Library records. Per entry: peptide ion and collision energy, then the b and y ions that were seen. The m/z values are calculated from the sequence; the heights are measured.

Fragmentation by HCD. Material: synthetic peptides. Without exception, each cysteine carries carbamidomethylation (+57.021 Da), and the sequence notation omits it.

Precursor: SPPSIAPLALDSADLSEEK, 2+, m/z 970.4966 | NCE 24
147.113 4 y1, 185.092 23 b2, 276.155 3 y2, 282.145 7 b3, 369.177 10 b4
405.198 1 y3, 482.261 21 b5, 492.230 8 y4, 553.298 83 b6, 605.314 5 y5
694.351 4 y13²⁺, 720.341 3 y6, 729.870 4 y14²⁺, 763.435 4 b8, 786.412 2 y15²⁺
791.378 2 y7, 834.472 7 b9, 878.454 30 y17²⁺, 926.981 30 y18²⁺, 947.556 4 b10
993.437 8 y9, 1062.583 4 b11, 1106.521 12 y10, 1177.558 9 y11, 1290.642 2 y12
1335.679 3 b14, 1387.695 100 y13, 1448.763 2 b15, 1458.732 43 y14, 1571.816 6 y15
1658.848 3 y16, 1755.901 19 y17

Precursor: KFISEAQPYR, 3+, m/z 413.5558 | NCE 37
175.119 47 y1, 218.121 9 y3²⁺, 276.171 5 b2, 338.182 21 y2, 389.255 11 b3
435.235 100 y3, 476.287 5 b4, 563.294 5 y4, 605.329 15 b5, 634.331 3 y5
676.366 5 b6, 850.405 1 y7

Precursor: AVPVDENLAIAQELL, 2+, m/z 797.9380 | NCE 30
132.102 44 y1, 171.113 35 b2, 245.186 100 y2, 268.166 21 b3, 367.234 8 b4
374.229 29 y3, 482.261 3 b5, 502.287 19 y4, 573.324 23 y5, 611.304 8 b6
686.408 7 y6, 725.346 9 b7, 757.445 4 y7, 838.430 35 b8, 909.468 57 b9
1022.552 37 b10, 1093.589 16 b11, 1221.647 8 b12, 1350.690 18 b13

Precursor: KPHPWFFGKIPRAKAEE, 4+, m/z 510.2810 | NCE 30
148.060 39 y1, 226.155 29 b2, 277.103 2 y2, 323.677 12 b5²⁺, 348.140 2 y3
363.214 38 b3, 366.880 3 y10³⁺, 397.211 11 b6²⁺, 400.717 4 y7²⁺, 415.903 24 y11³⁺
457.259 8 y8²⁺, 460.267 4 b4, 464.926 8 y12³⁺, 470.745 4 b7²⁺, 521.306 8 y9²⁺
526.952 5 y13³⁺, 549.817 93 y10²⁺, 559.303 91 y14³⁺, 604.990 24 y15³⁺, 623.351 100 y11²⁺
631.021 6 b16³⁺, 637.341 38 y16³⁺, 646.346 14 b5, 696.885 71 y12²⁺, 703.373 2 y6
789.925 17 y13²⁺, 793.414 6 b6, 800.426 37 y7, 838.451 66 y14²⁺, 913.510 10 y8
1098.627 6 y10, 1245.695 4 y11

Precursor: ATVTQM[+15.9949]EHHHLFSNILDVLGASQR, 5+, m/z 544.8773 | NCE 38
173.092 6 b2, 175.119 9 y1, 272.160 1 b3, 303.178 3 y2, 316.180 2 y6²⁺
390.210 14 y3, 461.247 11 y4, 518.268 100 y5, 536.311 1 y10²⁺, 594.764 3 b10²⁺
631.352 21 y6, 651.306 5 b11²⁺, 724.841 6 b12²⁺, 730.421 2 y7, 768.357 3 b13²⁺
825.378 33 b14²⁺, 845.448 4 y8, 881.920 7 b15²⁺, 958.532 1 y9, 995.976 3 b17²⁺
1188.521 1 b10

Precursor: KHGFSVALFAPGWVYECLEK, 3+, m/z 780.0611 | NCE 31
147.113 19 y1, 266.161 5 b2, 276.155 5 y2, 364.198 4 b7²⁺, 389.239 4 y3
420.740 23 b8²⁺, 470.251 4 b4, 494.274 23 b9²⁺, 529.793 22 b10²⁺, 549.270 34 y4
640.803 91 y10²⁺, 656.352 6 b6, 676.321 4 y11²⁺, 678.313 29 y5, 699.870 5 b13²⁺
727.389 37 b7, 749.404 4 b14²⁺, 840.473 72 b8, 940.444 76 y7, 987.541 38 b9
1058.578 84 b10, 1126.524 29 y8, 1183.545 46 y9, 1212.652 27 b12, 1280.598 100 y10
1351.635 11 y11